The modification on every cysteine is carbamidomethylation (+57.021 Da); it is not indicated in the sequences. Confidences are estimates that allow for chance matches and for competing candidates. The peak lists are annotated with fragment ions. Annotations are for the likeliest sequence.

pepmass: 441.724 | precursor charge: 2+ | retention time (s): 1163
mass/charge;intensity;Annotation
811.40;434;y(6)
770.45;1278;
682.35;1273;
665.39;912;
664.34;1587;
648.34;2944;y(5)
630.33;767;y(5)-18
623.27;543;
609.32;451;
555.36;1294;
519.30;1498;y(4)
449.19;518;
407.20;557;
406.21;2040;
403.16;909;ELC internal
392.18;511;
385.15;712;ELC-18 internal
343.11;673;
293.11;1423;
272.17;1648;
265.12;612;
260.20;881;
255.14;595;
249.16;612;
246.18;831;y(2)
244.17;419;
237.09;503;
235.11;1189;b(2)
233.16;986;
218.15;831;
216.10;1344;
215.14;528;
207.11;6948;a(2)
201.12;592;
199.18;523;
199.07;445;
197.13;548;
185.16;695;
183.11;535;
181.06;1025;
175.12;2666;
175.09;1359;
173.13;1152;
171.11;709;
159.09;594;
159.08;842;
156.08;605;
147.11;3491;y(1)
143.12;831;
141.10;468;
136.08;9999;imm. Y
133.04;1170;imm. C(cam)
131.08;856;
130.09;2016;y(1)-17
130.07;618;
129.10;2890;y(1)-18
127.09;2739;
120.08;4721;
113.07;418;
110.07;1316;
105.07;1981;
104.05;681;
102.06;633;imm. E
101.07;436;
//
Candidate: AYELCVK [high]
Calculated mass: 881.4317 Da
Bond coverage: 5 of 6
Neutral mass: 881.433 Da

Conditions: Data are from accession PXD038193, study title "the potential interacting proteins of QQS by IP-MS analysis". Species of origin: Arabidopsis thaliana. The digest was prepared with trypsin. MS2 spectra: HCD, acquired on LTQ.